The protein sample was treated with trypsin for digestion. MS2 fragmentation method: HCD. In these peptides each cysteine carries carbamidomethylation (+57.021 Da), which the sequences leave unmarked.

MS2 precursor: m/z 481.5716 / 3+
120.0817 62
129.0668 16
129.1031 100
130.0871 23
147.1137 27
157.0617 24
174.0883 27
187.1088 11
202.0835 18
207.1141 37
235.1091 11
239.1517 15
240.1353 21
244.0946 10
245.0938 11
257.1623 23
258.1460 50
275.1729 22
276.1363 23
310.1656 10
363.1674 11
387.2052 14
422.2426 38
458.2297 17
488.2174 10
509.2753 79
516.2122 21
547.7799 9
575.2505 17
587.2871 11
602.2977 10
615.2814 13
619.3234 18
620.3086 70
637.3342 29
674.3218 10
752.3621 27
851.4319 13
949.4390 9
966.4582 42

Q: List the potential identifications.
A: NSFKDVDQSFQK (prob. 0.99)

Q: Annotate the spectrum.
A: [(120.0817, "immonium F"), (129.1031, "y1-H2O"), (130.0871, "y1-NH3"), (147.1137, "y1"), (174.0883, "a2"), (202.0835, "b2"), (207.1141, "internal-SF-CO"), (235.1091, "internal-SF"), (244.0946, "internal-DQ"), (257.1623, "y2-H2O"), (258.1460, "y2-NH3"), (275.1729, "y2"), (276.1363, "internal-FQ"), (310.1656, "y5-H2O 2+"), (363.1674, "internal-QSF"), (422.2426, "y3"), (458.2297, "internal-KDVD"), (509.2753, "y4"), (547.7799, "y9 2+"), (575.2505, "b5-NH3"), (619.3234, "y5-H2O"), (620.3086, "y5-NH3"), (637.3342, "y5"), (674.3218, "b6-NH3"), (752.3621, "y6"), (851.4319, "y7"), (949.4390, "y8-NH3"), (966.4582, "y8")]

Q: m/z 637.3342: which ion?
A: At m/z 637.3342: y5, corresponding to the last 5 residues (QSFQK), charge 1+.

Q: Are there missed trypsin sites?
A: The enzyme failed to cut after K4, giving a count of 1.

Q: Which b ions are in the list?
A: b2.

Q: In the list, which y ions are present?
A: y1, y2, y3, y4, y5, y6, y7, y8 and y9.